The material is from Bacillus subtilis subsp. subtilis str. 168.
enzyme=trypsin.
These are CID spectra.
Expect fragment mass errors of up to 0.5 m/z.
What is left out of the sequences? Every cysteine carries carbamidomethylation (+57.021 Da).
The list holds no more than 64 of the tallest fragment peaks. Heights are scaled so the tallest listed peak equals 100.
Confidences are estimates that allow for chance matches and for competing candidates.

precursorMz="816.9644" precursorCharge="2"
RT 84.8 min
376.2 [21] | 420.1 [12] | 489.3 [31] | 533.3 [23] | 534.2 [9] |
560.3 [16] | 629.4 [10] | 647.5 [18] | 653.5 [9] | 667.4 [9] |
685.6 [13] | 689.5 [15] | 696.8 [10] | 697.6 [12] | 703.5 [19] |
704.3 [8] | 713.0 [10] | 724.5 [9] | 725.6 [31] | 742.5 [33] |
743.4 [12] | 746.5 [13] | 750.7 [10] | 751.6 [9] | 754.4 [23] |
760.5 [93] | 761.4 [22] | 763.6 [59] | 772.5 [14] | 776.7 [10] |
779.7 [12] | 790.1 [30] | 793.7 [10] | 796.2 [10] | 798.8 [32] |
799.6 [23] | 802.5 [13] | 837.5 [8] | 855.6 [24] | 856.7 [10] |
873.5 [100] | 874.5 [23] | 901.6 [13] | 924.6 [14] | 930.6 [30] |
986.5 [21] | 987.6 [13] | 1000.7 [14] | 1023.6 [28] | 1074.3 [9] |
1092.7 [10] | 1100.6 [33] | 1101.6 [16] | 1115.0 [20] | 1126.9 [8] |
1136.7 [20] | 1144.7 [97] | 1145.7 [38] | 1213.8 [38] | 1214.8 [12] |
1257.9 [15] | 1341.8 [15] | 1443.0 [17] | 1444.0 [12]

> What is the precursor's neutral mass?
1631.914 Da, from (m/z − 1.00728) × 2.

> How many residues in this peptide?
17 residues long.

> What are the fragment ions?
420.1 y5 | 533.3 y6 | 703.5 y8 | 873.5 y10 | 986.5 y11 | 1144.7 y13 | 376.2 b3 | 489.3 b4 | 647.5 b6 | 930.6 b9 | 1100.6 b11 | 1213.8 b12 | 1341.8 b14 | 629.4 b6-H2O | 742.5 b7-H2O | 760.5 y9 or b7 | 534.2 y6 isotope | 704.3 y8 isotope | 743.4 b7-H2O isotope | 874.5 y10 isotope | 1101.6 b11 isotope | 1145.7 y13 isotope | 1214.8 b12 isotope

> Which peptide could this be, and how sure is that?
1. DFLIGTLIGGIIGATTA	very high, 99%

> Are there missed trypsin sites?
There are none.